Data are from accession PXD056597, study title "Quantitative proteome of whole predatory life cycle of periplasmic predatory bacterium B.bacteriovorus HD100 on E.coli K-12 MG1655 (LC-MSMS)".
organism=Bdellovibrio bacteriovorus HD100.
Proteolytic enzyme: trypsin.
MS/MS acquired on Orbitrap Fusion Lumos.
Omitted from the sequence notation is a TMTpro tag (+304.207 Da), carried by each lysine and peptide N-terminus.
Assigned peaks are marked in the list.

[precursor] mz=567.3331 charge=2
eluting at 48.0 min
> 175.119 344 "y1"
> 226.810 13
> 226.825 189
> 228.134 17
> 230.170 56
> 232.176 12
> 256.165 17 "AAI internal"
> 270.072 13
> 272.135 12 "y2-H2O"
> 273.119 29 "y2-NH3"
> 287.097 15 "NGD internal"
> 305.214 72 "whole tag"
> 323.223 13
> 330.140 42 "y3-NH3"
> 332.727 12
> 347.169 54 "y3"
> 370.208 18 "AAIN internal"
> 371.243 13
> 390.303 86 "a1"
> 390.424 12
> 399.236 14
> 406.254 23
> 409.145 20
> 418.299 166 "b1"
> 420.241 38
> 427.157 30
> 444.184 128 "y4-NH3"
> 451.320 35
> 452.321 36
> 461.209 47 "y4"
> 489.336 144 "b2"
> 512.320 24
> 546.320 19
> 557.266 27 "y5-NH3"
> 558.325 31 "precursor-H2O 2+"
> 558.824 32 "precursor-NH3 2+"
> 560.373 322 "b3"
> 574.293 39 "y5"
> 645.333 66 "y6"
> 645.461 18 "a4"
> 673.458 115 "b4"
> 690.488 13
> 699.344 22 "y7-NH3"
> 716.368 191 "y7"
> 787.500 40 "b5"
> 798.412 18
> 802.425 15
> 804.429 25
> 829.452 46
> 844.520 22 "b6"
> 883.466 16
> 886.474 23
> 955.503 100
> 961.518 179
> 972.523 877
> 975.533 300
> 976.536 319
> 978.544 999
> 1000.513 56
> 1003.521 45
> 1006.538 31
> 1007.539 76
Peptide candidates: {"IAAINGDR": "99%"}
Chemical formula: C42[13C]7H85N13[15N]2O15; Theoretical neutral mass: 1132.6525 Da; Cleavages seen: 7 of 7; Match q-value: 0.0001